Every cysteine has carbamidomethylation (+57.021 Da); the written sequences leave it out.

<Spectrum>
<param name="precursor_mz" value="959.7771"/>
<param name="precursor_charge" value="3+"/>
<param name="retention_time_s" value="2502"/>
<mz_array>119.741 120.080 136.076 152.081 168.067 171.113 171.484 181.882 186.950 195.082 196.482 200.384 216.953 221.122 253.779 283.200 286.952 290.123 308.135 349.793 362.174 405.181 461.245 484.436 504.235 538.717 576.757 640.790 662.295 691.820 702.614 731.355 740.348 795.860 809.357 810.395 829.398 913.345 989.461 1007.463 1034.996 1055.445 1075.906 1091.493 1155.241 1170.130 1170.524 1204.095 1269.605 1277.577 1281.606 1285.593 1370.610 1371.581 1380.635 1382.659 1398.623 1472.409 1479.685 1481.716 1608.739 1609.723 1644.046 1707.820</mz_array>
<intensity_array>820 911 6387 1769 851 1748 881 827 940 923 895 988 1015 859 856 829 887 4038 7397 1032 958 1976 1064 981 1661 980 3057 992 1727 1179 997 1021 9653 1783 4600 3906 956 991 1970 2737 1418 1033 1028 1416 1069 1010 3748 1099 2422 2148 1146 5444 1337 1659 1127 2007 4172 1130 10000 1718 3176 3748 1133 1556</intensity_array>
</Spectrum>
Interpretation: (ac)-HQPQEFPTYVEPTNDEICEAFRK
Confidence in the match: near certain, 99%
Formula: C127H185N33O42S | Theoretical neutral mass: 2876.3076 Da | Mass error: +0.7 ppm | Bonds covered: 11 of 22 | Protein: Vitamin D-binding protein (GC, P02774) | Order not shown by the fragments: H1-Q2, Q4-E5, P7-T8, N14-I17, C18-K23
Ion assignments:
120.080 → Imm-F
136.076 → Imm-Y
152.081 → a(1)
290.123 → b(2)-H2O
308.135 → b(2)
362.174 → int(PTY)
405.181 → b(3)
461.245 → int(PTYV)
504.235 → b(8)^2
576.757 → b(9)-H2O^2
662.295 → b(5)
691.820 → y(11)^2
731.355 → y(12)-H2O^2
740.348 → y(12)^2
795.860 → y(13)-H2O^2
809.357 → b(6)
810.395 → y(6)
989.461 → b(8)-H2O
1007.463 → b(8)
1034.996 → y(17)^2
1170.524 → b(9)
1269.605 → b(10)
1281.606 → y(10)
1285.593 → y(21)^2
1380.635 → b(11)-H2O
1382.659 → y(11)
1398.623 → b(11)
1479.685 → y(12)
1608.739 → y(13)
1707.820 → y(14)

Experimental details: The sample comes from Homo sapiens. Digestion of the proteins employed trypsin. The technique used to fragment the peptides was HCD.